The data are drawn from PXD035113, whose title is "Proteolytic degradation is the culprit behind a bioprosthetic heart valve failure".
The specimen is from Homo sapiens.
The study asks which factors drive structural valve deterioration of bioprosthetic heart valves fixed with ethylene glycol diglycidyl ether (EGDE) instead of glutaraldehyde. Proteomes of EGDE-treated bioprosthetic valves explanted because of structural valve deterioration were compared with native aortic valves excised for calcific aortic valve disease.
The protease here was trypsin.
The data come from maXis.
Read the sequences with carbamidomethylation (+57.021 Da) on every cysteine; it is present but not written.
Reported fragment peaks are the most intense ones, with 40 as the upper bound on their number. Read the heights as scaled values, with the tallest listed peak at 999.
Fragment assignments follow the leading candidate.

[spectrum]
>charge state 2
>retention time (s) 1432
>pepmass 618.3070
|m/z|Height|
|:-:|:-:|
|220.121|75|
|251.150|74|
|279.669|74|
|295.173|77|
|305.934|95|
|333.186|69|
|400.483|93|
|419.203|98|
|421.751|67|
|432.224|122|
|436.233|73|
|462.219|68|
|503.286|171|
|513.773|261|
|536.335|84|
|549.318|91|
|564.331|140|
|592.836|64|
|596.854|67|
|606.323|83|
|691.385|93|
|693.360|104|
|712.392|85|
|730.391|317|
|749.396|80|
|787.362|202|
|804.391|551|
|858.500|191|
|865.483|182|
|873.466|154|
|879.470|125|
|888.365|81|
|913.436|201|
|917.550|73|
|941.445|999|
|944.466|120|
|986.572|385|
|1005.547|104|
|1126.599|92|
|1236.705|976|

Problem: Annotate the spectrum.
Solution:
941.445 b8
804.391 b7
730.391 y6
787.362 b7-17
858.500 y7
503.286 y8^2
432.224 y3
1005.547 y8
436.233 int(GLQH)
462.219 b8-18^2

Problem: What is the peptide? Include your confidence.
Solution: DDFKGLQHLY - very strong

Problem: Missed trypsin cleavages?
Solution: The enzyme failed to cut after K4, giving a count of 1.

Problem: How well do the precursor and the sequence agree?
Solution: With a calculated m/z of 618.3064, the error comes to +1.0 ppm.